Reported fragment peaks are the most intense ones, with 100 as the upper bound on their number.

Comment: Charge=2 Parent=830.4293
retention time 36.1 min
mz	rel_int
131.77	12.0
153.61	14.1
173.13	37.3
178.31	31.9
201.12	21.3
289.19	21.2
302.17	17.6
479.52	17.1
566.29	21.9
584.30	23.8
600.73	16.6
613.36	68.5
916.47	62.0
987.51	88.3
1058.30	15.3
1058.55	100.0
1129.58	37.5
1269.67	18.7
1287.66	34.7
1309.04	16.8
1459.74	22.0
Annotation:
  289.19 y3 +AAK
  613.36 y6 +PNL
  916.47 y9 +SSE
  987.51 y10 +A
  1058.55 y11 +A
  1129.58 y12 +A
  1287.66 y14 +GT
  1459.74 y16 +TA
  201.12 b2 +TV
  302.17 b3 +T
  584.30 b7-H2O
  173.13 a2
Ranking:
1) TVTAGTAAASSEPNLAAK (confidence 0.99)
Formula: C69H118N20O27 | Monoisotopic mass: 1658.8475 Da | Bonds covered: 9 of 17 | Precursor neutral mass: 1658.844 Da | Order not fixed by the main ion series: T1-V2, G5-T6, S10-E12, P13-L15, A16-K18

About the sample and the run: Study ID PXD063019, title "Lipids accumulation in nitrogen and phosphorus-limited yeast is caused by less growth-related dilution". The study's record names Yarrowia lipolytica and Rhodotorula toruloides. Experimental condition: strain: IFO0880; material: cells; method: label-free data-dependent acquisition, Orbitrap Fusion Lumos. For digestion, trypsin was used. Tandem mass spectra were obtained by HCD.